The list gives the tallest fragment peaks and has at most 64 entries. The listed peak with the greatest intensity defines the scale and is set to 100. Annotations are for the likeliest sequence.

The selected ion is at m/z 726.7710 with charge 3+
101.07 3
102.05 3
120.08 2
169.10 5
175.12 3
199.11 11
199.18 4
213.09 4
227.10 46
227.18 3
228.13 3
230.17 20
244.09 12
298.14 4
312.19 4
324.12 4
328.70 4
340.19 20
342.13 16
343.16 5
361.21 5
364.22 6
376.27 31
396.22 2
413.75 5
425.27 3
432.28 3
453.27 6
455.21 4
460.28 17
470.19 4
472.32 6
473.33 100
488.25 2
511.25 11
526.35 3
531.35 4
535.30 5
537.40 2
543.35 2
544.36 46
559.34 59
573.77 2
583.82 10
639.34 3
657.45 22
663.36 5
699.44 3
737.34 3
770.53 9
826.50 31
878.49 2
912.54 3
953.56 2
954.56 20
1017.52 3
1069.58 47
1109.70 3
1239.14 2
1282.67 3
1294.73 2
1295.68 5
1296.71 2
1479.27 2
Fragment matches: 376.27: y1, 473.33: y2, 544.36: y3, 657.45: y4, 770.53: y5, 1109.70: y8, 361.21: b1, 460.28: b2, 559.34: b3, 826.50: b6, 954.56: b7, 1069.58: b8, 1295.68: b10, 526.35: y3-H2O, 432.28: a2, 531.35: a3, 169.10: internal-PA, 199.11: internal-PE-CO, 199.18: internal-LL-CO, 213.09: internal-DP, 227.10: internal-PE, 227.18: internal-LL, 228.13: internal-VQ, 244.09: internal-QD, 324.12: internal-DPE-H2O, 340.19: internal-PEL, 342.13: internal-DPE, 343.16: internal-VQD, 396.22: internal-PAVQ, 453.27: internal-PELL, 455.21: internal-DPEL, 470.19: internal-QDPE, 511.25: internal-PAVQD, 101.07: imm Q, 102.05: imm E, 230.17: cleaved tag
Hits:
  [+229.1629]-MVVPAVQDPELLIAPK[+229.1629] (prob. 0.99)
Modified residues: a TMT 6/10/11-plex tag on the N-terminus and a TMT 6/10/11-plex tag on K16 | Monoisotopic mass: 2177.2899 Da | Mass error: +0.6 ppm | From protein: Elongator complex protein 1 (IKBKAP, A0A8V0Y4F4) | Location: 1306-1321 | Residues the ladder does not order: P4-V6, P9-E10

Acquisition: Species sampled: Gallus gallus. Bursa ground in liquid nitrogen, TCA/acetone precipitation, SDS lysis, trypsin digestion, TMT labelling and pooling, high-pH reversed-phase fractionation into 6 fractions; nanoLC (EASY-nLC 1000) Q Exactive Plus DDA. Sample details: strain: specific-pathogen-free chicken; material: bursa of Fabricius; fraction: 5. Proteins were digested with trypsin. MS/MS on Q Exactive Plus, fragmentation by HCD.